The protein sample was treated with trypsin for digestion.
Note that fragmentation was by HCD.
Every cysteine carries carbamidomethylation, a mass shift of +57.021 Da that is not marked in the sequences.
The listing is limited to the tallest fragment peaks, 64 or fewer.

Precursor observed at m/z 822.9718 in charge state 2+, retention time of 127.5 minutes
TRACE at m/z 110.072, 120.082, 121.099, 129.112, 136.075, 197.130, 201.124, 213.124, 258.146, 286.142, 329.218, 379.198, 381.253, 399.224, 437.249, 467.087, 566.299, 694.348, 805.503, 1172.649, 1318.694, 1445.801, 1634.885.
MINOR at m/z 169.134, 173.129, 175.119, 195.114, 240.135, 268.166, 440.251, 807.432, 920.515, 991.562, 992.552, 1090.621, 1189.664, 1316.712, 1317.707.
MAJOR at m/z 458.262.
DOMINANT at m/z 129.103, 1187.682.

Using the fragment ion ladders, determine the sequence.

The precursor m/z of 822.9718 at charge 2+ translates to a neutral mass of 1643.929 Da.

y ladder as read from the C-terminus, with water plus a proton (19.018) as the base:
y1 175.119: +156.101 = R
y3 437.249: +262.130 = a gap that may be V + Y (this step gives no order)
y4 566.299: +129.050 = E
y5 694.348: +128.049 = Q
y6 807.432: +113.084 = L/I
y7 920.515: +113.083 = L/I
y8 991.562: +71.047 = A
y9 1090.621: +99.059 = V
y10 1187.682: +97.061 = P
y11 1316.712: +129.030 = E
Gap between the last y ion and the whole peptide (MH+): 328.22 = an unassigned stretch

b series from the N-terminal end, starting value H+ (1.007):
b2 201.124: +200.117 = a gap that may be L/I + S, or T + V (this step gives no order)
b3 329.218: +128.094 = K
b4 458.262: +129.044 = E

So far the sequence reads [200.117]KEPVALLQE[262.130]R, with masses in place of the unread parts. Any L could be I.

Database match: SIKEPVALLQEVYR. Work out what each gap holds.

- SI: calculated 200.116, observed 200.117
- VY: calculated 262.132, observed 262.130
Peptide mass: 1643.925 Da (calculated).

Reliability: very high
Peak labels: 175.119 (y1); 437.249 (y3); 566.299 (y4); 694.348 (y5); 807.432 (y6); 920.515 (y7); 991.562 (y8); 1090.621 (y9); 1187.682 (y10); 1316.712 (y11); 201.124 (b2); 329.218 (b3); 458.262 (b4); 440.251 (b4-H2O); 173.129 (a2); 169.134 (internal PV-CO); 197.130 (internal PV); 240.135 (internal KE-H2O); 258.146 (internal KE); 268.166 (internal PVA); 129.112 (immonium R); 136.075 (immonium Y); 1317.707 (y11 M+1)